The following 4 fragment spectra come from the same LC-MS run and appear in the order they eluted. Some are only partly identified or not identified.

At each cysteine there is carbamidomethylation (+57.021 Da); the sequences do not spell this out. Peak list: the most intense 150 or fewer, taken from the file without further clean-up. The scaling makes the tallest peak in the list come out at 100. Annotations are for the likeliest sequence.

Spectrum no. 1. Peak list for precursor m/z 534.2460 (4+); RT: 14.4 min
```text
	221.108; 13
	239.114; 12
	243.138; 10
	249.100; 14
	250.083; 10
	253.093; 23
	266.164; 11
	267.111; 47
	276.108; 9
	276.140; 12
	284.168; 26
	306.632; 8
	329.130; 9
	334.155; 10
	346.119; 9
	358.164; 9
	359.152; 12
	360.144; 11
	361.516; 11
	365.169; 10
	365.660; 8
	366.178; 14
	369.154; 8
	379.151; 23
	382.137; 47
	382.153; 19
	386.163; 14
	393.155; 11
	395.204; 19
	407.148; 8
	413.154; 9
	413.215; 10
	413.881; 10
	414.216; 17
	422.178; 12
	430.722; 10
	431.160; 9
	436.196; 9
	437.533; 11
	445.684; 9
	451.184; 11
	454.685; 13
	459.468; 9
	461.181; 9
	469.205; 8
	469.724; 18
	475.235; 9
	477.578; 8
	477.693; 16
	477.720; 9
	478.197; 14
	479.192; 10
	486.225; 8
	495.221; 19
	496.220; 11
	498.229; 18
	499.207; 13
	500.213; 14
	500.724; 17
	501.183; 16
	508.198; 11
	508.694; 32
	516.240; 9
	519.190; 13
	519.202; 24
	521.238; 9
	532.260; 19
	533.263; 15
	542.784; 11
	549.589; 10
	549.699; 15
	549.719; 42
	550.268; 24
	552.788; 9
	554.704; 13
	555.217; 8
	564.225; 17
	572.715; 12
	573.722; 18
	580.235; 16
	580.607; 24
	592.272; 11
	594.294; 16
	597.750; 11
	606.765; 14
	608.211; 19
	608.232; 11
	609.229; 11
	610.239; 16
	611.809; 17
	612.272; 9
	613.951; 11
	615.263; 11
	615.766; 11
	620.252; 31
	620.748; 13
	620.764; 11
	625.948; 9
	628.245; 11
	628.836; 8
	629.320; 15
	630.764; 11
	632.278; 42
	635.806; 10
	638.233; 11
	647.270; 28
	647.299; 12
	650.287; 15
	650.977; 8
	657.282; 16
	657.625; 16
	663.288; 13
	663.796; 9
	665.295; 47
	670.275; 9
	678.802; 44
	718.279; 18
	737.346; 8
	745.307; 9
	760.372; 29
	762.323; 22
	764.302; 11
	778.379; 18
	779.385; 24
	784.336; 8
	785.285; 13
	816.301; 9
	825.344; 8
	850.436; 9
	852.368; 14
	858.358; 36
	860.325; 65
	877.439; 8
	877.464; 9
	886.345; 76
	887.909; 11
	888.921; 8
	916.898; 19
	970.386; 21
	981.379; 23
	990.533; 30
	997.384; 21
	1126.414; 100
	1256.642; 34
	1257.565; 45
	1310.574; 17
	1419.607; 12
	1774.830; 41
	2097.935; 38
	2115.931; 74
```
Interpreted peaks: no ion series assigned
Ranking: unidentified

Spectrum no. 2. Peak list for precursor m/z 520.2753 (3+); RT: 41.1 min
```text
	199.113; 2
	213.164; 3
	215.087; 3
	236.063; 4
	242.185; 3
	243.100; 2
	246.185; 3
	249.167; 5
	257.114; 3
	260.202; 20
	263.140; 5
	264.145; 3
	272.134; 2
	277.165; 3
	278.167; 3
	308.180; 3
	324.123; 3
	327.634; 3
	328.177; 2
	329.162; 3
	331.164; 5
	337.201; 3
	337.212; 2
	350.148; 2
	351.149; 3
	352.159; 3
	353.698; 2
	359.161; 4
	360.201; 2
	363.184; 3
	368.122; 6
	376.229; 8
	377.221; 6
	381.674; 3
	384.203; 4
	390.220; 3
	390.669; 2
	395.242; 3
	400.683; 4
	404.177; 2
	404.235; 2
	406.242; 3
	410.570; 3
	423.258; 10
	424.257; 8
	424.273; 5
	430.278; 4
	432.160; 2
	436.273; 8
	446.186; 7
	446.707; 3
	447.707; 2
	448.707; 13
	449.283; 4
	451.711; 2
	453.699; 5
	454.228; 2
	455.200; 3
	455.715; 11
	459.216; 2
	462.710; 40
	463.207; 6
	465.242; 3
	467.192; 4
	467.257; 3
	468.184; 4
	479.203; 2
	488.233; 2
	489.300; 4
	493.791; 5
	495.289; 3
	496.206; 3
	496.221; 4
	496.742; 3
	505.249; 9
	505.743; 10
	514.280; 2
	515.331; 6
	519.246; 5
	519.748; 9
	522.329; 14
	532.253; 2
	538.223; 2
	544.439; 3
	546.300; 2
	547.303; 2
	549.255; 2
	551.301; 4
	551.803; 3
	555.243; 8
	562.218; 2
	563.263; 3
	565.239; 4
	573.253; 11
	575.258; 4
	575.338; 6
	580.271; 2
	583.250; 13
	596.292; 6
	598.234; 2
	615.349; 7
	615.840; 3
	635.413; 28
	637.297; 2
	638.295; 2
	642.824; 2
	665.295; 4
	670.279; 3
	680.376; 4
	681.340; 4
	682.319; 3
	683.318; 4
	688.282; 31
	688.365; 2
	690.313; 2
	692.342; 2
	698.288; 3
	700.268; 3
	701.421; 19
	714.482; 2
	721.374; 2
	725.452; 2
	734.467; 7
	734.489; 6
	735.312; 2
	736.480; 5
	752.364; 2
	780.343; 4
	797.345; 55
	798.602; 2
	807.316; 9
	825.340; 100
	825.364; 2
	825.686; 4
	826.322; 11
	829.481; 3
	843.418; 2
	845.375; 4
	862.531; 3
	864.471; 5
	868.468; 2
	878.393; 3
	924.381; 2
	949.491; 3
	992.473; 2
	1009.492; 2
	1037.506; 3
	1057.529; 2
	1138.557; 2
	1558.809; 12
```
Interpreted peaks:
y2 260.202
y3 423.258
y4 522.329
y5 635.413
y6 734.489
y7++ 436.273
y8++ 493.791
y9++ 551.301
y10++ 615.349
y10+++ 410.570
b2 243.100
b5 573.253
b6 688.282
b7 825.340
b8++ 462.710
b9 1037.506
y2-H2O 242.185
y3-NH3 406.242
b5-H2O 555.243
b6-H2O 670.279
b7-H2O 807.316
b8-H2O++ 453.699
a7 797.345
a9 1009.492
parent-H2O+++ 514.280
parent 1558.809
int. DSK 331.164
int. DDH 368.122
int. DSKD 446.186
int. DDHV 467.192
b8++ isotope 463.207
y9++ isotope 551.803
Ranking:
#1 [Formyl]-VDSKDDHVIVYLK: 90%

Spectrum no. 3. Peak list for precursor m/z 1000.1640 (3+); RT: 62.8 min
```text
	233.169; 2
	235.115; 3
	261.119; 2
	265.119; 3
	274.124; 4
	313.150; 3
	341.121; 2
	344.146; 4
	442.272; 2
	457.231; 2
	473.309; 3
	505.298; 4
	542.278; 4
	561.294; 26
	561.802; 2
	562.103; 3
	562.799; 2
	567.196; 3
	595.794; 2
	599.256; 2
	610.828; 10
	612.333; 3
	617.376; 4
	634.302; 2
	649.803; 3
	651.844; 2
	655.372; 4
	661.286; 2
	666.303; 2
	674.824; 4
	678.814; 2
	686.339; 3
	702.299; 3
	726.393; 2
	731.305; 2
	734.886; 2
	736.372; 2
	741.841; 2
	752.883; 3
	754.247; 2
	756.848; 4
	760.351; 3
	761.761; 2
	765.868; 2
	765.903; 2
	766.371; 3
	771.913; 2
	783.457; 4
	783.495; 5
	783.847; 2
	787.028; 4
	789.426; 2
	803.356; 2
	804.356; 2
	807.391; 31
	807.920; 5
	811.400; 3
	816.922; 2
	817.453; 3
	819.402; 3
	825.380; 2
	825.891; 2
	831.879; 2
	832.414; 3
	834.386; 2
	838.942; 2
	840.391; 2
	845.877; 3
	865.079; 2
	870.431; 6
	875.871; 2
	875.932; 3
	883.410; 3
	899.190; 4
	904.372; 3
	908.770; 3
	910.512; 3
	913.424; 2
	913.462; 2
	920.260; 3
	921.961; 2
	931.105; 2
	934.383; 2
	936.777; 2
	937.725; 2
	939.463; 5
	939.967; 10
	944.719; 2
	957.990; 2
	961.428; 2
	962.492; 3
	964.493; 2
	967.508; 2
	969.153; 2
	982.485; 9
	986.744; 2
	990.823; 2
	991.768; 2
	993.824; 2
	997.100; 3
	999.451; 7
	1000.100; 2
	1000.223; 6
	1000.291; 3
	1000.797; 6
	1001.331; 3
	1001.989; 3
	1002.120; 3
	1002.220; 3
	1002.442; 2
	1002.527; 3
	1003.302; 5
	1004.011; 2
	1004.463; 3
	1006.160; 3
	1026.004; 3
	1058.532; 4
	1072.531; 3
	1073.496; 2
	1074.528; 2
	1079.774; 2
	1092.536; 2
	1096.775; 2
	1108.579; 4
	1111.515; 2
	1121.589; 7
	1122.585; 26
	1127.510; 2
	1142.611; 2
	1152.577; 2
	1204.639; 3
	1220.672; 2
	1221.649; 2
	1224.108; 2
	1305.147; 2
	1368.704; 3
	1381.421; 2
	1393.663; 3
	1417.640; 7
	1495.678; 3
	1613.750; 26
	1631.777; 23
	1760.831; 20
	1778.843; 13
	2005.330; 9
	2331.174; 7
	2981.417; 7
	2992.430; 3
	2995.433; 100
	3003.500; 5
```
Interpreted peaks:
y5 505.298
y11 1121.589
y11++ 561.294
y12++ 610.828
y14++ 734.886
b6 655.372
b7 783.457
b14++ 765.868
b15 1631.777
b16 1778.843
b17++ 939.463
b15-H2O 1613.750
b15-H2O++ 807.391
b16-H2O 1760.831
b14++ isotope 766.371
b17++ isotope 939.967
Ranking:
#1 [Formyl]-LVISDVKPEDAGDYTFVPDGYALSLSAK: 35%
#2 LVIS[Formyl]DVKPEDAGDYTFVPDGYALSLSAK: 5%
The doubt is over which residue is modified.

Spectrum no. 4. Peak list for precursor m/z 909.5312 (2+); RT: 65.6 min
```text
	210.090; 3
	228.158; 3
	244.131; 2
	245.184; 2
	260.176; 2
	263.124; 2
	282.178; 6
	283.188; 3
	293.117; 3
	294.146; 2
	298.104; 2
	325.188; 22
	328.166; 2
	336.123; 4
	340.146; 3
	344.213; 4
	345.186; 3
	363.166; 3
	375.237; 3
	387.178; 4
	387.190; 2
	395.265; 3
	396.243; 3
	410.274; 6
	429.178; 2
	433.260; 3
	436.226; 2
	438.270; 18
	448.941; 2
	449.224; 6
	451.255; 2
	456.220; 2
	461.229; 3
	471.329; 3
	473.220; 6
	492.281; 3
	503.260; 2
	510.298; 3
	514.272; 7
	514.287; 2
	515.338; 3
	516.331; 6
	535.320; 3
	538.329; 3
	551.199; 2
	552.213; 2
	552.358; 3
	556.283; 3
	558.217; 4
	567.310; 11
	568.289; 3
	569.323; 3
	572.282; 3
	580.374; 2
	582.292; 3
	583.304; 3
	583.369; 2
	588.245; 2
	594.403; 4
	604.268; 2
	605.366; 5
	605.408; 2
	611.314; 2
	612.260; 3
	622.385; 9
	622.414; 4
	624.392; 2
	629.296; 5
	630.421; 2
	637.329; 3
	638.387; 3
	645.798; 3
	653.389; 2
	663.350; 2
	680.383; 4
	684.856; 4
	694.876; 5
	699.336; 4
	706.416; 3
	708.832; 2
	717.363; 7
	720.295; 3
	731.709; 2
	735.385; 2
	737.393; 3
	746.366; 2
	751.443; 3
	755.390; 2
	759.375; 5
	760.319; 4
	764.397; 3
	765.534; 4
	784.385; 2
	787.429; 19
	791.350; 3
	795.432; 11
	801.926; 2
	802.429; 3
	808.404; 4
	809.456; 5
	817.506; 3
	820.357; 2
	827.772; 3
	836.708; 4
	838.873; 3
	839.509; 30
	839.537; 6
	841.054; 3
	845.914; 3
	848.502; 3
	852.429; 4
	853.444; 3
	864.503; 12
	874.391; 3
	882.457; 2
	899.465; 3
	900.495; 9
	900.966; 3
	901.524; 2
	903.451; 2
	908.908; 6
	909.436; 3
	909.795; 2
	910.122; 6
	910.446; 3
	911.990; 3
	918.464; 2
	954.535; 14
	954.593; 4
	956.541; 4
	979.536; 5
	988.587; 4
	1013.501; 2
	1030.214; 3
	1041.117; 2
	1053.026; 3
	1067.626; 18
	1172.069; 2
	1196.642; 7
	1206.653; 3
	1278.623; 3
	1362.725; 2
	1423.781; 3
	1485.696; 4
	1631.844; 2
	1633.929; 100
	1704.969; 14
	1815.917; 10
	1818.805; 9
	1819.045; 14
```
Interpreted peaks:
y4 515.338
y7 839.509
y8 954.535
y9 1067.626
y10 1196.642
y12 1423.781
y14 1633.929
y15 1704.969
b3 282.178
b4 395.265
b6 622.385
b7 751.443
b8 864.503
b9 979.536
b5-NH3 492.281
b6-NH3 605.366
int. PLN 325.188
int. PLNL 438.270
int. PLNLE 567.310
Ranking:
#1 LAPLNLEIDPNIQIVR: 99%

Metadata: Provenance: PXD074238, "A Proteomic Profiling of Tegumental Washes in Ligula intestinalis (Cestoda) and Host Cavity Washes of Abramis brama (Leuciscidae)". The sample: extract: PBS wash with protease inhibitors. The digesting enzyme was trypsin. Instrument for these spectra: timsTOF Pro.